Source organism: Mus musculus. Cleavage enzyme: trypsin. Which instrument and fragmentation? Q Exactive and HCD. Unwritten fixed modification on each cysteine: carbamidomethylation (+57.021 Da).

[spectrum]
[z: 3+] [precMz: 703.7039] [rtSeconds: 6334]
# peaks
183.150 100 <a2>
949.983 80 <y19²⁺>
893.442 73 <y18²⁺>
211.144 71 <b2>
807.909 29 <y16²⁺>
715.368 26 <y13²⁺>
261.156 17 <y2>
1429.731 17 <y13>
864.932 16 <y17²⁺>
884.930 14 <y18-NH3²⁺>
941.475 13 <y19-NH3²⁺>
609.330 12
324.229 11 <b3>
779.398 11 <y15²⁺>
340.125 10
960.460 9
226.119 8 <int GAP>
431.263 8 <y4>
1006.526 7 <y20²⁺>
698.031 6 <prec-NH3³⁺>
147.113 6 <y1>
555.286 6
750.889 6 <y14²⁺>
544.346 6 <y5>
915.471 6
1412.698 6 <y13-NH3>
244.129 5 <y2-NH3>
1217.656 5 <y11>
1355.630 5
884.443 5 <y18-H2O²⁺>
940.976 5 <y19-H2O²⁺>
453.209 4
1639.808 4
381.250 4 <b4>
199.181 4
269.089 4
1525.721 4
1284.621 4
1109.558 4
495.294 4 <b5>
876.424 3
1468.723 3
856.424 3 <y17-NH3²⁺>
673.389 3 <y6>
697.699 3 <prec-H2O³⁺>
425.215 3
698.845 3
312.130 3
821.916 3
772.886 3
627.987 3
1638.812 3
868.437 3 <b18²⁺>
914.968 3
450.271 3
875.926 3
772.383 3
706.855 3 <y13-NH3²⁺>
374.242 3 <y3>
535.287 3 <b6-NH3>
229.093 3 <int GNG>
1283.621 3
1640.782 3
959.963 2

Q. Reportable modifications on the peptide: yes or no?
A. The answer is no.

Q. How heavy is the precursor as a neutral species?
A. Neutral mass = 3 × (m/z − 1.00728) = 2108.090 Da.

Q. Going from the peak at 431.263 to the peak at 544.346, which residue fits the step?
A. Spacing 113.083 -> leucine or isoleucine (L/I), residue mass 113.084.

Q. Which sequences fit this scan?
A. PIIGNGGAPDTTARDELGLNK (99%)

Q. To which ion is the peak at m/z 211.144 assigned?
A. Peak m/z 211.144 -> b2: the first 2 residues (PI), charge 1+.

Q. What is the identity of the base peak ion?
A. Ion: a2. m/z: 183.150. Corresponds to the first 2 residues (PI), charge 1+, minus CO.

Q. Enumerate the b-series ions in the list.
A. b2, b3, b4, b5 and b18.

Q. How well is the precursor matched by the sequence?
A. Compared with the calculated m/z (703.7027), the error amounts to +1.7 ppm.